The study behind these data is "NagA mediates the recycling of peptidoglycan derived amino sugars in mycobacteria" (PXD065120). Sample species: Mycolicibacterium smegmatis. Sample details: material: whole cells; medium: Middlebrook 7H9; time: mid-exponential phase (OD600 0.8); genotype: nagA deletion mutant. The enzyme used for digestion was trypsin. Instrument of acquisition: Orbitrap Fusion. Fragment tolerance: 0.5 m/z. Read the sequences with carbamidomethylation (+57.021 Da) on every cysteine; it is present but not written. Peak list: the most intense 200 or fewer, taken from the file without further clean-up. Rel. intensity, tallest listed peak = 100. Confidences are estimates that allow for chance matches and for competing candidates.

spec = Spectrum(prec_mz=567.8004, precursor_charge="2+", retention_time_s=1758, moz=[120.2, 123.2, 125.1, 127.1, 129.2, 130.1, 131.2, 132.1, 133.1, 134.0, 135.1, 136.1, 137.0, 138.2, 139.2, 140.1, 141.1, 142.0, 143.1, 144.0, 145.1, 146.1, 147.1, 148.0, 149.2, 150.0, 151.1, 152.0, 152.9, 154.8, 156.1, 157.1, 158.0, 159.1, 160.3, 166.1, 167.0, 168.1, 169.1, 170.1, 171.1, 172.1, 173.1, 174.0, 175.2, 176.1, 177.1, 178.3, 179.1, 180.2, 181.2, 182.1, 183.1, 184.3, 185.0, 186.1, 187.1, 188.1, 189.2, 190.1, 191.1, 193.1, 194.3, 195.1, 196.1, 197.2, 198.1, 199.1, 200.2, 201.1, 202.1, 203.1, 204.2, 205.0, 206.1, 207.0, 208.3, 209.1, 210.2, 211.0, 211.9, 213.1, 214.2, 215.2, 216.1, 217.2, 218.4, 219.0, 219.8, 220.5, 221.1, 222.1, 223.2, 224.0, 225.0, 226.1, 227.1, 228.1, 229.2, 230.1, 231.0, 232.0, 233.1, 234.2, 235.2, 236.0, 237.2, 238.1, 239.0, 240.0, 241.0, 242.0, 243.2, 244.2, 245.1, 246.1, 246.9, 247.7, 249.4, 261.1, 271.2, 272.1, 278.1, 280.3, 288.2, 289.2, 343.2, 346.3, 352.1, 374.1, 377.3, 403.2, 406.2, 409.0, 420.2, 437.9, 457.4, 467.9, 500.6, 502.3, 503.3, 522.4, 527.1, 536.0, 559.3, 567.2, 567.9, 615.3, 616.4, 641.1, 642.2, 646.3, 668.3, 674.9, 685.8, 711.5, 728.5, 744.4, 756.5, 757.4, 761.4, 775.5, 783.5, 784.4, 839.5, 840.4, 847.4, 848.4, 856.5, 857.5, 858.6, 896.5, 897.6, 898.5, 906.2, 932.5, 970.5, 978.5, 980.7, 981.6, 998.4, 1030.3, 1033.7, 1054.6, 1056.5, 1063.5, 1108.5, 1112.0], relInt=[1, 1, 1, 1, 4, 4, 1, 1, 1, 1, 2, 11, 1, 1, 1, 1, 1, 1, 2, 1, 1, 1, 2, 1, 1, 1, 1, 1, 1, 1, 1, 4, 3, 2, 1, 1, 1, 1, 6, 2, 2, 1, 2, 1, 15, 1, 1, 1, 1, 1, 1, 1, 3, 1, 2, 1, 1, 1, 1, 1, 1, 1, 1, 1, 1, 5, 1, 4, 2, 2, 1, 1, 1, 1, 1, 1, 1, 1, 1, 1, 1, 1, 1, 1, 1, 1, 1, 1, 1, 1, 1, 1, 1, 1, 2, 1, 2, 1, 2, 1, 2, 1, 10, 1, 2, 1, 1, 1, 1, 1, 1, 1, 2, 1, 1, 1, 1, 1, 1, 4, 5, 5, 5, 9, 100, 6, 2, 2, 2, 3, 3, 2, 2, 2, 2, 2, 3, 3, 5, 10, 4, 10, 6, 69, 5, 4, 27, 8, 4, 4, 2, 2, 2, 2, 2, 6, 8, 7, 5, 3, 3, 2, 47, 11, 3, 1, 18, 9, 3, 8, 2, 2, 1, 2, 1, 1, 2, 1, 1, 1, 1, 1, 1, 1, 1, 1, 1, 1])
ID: M[+15.9949]LLSDRDIR
Match confidence: 0.99
Molecular formula: C46H83N15O16S
Theoretical neutral mass: 1133.5863 Da
Backbone bonds with an ion: 5 of 8
Protein match: dCTP deaminase, dUMP-forming (dcd, A0QQ98)
Residues: 1-9
Protein's organism: Mycolicibacterium smegmatis
Neutral mass: 1133.586 Da
Order not fixed by the main ion series: M1-L2, S4-D5, R6-D7
Annotated peaks: y1 175.2, y2 288.2, y4++ 280.3, y6 761.4, b2 261.1, b7 847.4, y1-H2O 157.1, y6-NH3 744.4, y7-H2O 856.5, y7-NH3 857.5, y8-NH3 970.5, b2-H2O 243.2, a2 233.1, a3 346.3, b7 isotope 848.4, y7-NH3 isotope 858.6